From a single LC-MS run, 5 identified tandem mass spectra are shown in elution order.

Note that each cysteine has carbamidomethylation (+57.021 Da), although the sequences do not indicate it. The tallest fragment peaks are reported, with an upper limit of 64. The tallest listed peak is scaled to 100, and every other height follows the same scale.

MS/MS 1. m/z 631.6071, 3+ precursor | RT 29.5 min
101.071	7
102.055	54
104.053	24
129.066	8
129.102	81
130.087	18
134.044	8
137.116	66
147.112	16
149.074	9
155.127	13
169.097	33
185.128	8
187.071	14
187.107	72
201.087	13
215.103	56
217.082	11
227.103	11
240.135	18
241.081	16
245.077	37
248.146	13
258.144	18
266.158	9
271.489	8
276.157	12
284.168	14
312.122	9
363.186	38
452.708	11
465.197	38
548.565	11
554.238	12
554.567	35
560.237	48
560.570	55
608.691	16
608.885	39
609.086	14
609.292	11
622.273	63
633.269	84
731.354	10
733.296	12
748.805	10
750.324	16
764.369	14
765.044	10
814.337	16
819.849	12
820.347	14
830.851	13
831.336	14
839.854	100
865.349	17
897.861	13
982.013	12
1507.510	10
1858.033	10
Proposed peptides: {"VDPEKDNETDQGSN(deam)SEK": "probable, 90%"}
Formula: C74H117N21O37
Ion assignments:
101.071	imm Q
102.055	imm E
129.102	y1-18
130.087	y1-17
147.112	y1
187.107	a2
215.103	b2
258.144	y2-18
276.157	y2
363.186	y3
560.237	y15^3
560.570	y15^3 M+1
622.273	y6
733.296	y7-17
750.324	y7
830.851	y15-18^2
831.336	y15-17^2
839.854	y15^2
865.349	y8

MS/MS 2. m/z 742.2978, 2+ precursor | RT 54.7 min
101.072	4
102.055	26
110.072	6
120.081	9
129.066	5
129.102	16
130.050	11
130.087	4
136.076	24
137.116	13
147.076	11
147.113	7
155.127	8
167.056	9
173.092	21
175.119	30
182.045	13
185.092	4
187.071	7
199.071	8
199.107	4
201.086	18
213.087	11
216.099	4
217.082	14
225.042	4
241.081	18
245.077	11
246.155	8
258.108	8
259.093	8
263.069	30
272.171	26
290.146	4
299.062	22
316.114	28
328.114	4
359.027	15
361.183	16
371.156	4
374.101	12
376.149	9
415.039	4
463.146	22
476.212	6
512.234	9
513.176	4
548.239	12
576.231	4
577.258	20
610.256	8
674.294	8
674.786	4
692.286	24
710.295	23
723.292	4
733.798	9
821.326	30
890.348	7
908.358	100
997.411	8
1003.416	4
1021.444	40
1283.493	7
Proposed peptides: {"AEDM(ox)LSEDTDADR": "confident, 99%"}
Formula: C56H90N16O29S
Ion assignments:
102.055	imm E
173.092	a2
175.119	y1
187.071	int DA
199.071	int SE-18
201.086	b2
217.082	int SE
245.077	int ED
263.069	int DM(ox)
290.146	y2
316.114	b3
361.183	y3
463.146	b4
476.212	y4
512.234	b5-64
548.239	a5
576.231	b5
577.258	y5
692.286	y6
710.295	precursor-64^2
821.326	y7
890.348	y8-18
908.358	y8
1021.444	y9

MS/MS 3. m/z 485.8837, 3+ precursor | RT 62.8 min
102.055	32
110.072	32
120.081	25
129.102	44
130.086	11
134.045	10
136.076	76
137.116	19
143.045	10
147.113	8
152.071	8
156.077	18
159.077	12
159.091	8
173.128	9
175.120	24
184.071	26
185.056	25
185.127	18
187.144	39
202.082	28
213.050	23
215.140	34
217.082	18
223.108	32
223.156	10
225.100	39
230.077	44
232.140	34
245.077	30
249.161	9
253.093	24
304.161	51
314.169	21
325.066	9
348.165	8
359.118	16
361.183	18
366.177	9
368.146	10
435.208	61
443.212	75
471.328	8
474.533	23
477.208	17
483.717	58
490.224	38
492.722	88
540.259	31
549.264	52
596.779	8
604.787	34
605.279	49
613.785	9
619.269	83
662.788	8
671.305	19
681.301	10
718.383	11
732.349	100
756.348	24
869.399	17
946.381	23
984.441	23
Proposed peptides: {"NDELN(deam)HLEEEGR": "confident, 99%"}
Formula: C58H90N18O26
Ion assignments:
102.055	imm E
110.072	imm H
175.120	y1
202.082	a2
213.050	b2-17
217.082	int DE-28
225.100	int N(deam)H-28
230.077	b2
232.140	y2
245.077	int DE
253.093	int N(deam)H
359.118	b3
361.183	y3
366.177	int LN(deam)H
435.208	y7^2
483.717	b8^2
490.224	y4
492.722	y8^2
540.259	y9-18^2
549.264	y9^2
604.787	y10-18^2
605.279	y10-17^2
613.785	y10^2
619.269	y5
662.788	y11-17^2
671.305	y11^2
732.349	y6
869.399	y7
984.441	y8

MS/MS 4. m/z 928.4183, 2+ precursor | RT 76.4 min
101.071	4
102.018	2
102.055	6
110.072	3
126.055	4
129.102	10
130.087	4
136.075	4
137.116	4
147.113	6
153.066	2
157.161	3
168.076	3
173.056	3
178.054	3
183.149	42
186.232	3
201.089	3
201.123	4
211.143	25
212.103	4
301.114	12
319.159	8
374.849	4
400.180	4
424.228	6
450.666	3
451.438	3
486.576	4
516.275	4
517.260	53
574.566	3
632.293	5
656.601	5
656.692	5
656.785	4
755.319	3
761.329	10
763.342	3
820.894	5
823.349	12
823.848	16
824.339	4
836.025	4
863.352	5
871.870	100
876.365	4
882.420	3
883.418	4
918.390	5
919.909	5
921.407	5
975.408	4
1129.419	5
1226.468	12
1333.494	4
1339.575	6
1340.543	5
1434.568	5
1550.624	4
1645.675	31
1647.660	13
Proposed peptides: {"LPPNTNDEVDEDPTGN(deam)K": "confident, 99%"}
Formula: C76H118N20O34
Ion assignments:
102.055	imm E
129.102	y1-18
130.087	y1-17
147.113	y1
173.056	int GN(deam)
183.149	a2
211.143	b2
212.103	int PN
319.159	y3
517.260	y5
632.293	y6
761.329	y7
823.349	y15^2
823.848	y15^2 M+1
863.352	y16-17^2
871.870	y16^2
876.365	y8
919.909	precursor-17^2
975.408	y9
1339.575	b12
1434.568	y13
1645.675	y15

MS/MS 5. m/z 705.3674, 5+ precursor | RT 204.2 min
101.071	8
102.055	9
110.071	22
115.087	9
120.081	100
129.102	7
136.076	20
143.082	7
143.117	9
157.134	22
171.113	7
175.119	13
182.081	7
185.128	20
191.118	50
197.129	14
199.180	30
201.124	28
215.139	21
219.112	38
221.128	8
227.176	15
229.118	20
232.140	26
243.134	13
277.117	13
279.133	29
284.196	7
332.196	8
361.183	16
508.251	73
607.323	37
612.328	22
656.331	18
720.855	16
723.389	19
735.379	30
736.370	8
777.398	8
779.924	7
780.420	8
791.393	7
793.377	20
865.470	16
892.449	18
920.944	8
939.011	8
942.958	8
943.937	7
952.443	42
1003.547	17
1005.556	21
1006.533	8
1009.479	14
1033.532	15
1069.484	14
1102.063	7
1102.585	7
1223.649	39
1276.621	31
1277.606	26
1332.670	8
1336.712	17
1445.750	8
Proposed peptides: {"AFLTGPHISLADLVAITELM(ox)HPVGAGCQVFEGR": "probable, 90%"}
Formula: C157H248N42O46S2
Ion assignments:
101.071	imm Q
102.055	imm E
110.071	imm H
120.081	imm F
143.117	int VA-28
157.134	int LA-28
171.113	int VA
175.119	y1
185.128	int LA
191.118	a2
197.129	int PV
201.124	int IS
215.139	int LT
219.112	b2
229.118	int DL
232.140	y2
243.134	int EL
277.117	int FE
284.196	int LVA
332.196	b3
361.183	y3
508.251	y4
607.323	y5
612.328	b12^2
735.379	y6
943.937	y17-17^2
952.443	y8
1223.649	b12
1276.621	y12
1336.712	b13

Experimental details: Sample organism: Homo sapiens. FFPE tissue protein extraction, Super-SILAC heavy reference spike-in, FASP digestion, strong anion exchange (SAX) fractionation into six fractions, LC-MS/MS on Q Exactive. Sample details: material: prostate tissue (FFPE radical prostatectomy); extract: whole cell protein extract, SAX fractionated; method: Super-SILAC spike-in reference, Q Exactive. Digest: trypsin. Precursors were fragmented using HCD.